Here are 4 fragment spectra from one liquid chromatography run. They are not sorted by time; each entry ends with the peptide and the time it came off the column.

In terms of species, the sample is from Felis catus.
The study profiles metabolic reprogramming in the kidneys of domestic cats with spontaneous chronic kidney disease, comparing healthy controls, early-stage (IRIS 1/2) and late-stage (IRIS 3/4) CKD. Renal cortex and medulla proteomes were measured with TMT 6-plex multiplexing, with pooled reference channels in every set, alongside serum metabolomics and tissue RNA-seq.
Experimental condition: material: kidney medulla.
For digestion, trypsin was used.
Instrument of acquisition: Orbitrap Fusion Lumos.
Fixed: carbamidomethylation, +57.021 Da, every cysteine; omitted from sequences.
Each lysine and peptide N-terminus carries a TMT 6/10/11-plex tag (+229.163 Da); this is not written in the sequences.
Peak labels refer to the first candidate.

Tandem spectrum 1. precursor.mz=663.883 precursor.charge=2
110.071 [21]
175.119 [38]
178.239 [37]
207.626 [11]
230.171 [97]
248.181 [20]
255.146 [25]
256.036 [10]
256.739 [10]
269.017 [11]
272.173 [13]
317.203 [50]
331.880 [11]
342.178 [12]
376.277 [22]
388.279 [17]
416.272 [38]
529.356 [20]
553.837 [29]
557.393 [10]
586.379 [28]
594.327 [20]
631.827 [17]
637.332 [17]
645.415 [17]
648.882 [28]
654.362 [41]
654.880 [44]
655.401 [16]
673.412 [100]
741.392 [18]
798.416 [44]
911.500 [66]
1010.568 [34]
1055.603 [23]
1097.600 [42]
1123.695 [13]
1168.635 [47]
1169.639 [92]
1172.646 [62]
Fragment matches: y1 175.119, y2 272.173, y6 654.362, y7 741.392, y8 798.416, y9 911.500, y10 1010.568, b1 317.203, b2 416.272, b3 529.356, b4 586.379, b5 673.412, b9 1055.603, y2-NH3 255.146, y3-NH3 342.178, y6-NH3 637.332, b5-H2O 655.401, a2 388.279, a5 645.415, prec-H2O^2 654.880, tag ion 230.171
Top hit: SVLGSPPTSPR
Conf.: very high, 99%
tR = 34.1 min

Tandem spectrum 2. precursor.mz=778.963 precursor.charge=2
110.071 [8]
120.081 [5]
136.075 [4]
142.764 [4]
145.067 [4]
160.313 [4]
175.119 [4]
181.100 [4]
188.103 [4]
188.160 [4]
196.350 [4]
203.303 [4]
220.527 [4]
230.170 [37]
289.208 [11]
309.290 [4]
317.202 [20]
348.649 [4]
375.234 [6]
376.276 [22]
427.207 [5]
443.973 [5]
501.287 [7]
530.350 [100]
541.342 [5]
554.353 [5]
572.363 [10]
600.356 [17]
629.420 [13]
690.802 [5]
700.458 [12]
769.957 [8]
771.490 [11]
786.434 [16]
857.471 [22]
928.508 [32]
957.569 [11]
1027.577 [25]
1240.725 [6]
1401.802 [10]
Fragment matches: y1 376.276, y3 530.350, y4 629.420, y5 700.458, y6 771.490, y7 957.569, y10 1240.725, b1 317.202, b3 501.287, b4 600.356, b5 786.434, b6 857.471, b7 928.508, b8 1027.577, a1 289.208, a4 572.363, prec-H2O^2 769.957, tag ion 230.170
Top hit: SPSVWAAVPGK
Conf.: very high, 99%
tR = 100.3 min

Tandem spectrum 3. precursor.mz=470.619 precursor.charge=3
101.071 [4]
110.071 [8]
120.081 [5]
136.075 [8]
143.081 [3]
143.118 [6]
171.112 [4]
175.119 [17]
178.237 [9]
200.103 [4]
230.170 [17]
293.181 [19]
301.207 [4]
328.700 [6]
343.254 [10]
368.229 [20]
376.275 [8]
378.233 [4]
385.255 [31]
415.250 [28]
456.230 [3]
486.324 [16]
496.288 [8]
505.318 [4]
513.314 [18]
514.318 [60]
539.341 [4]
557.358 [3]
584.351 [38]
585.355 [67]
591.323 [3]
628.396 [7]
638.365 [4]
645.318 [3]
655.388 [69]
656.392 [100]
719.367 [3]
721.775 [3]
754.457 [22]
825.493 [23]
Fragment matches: y1 175.119, y3 385.255, y4 513.314, y5 584.351, y6 655.388, y7 754.457, y8 825.493, b1 301.207, b2 415.250, b3 514.318, b4 585.355, b5 656.392, y3-NH3 368.229, y4-NH3 496.288, y6-NH3 638.365, a3 486.324, a4 557.358, a5 628.396, internal-AA 143.081, internal-VA-CO 143.118, internal-VA 171.112, internal-AQ 200.103, imm Q 101.071, tag ion 230.170
Top hit: ANVAAVAAQPLR
Conf.: very high, 99%
tR = 51.8 min

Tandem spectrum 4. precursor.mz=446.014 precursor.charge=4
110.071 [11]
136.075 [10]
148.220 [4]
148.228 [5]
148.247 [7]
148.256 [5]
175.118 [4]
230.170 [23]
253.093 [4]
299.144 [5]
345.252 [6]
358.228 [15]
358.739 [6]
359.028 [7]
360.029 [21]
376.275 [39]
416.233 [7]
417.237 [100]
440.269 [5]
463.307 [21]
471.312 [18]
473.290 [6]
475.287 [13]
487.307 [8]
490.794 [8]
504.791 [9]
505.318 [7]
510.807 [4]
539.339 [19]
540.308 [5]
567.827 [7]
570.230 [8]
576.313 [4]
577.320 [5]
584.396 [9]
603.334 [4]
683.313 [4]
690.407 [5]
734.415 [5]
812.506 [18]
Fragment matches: y1 376.275, y2 463.307, b1 358.228, b2 471.312, b3 584.396, b5 812.506, b6^2 475.287, b7^2 510.807, b8^2 567.827, imm H 110.071, tag ion 230.170
Top hit: QLLIDHANSPSK
Conf.: very high, 99%
tR = 37.4 min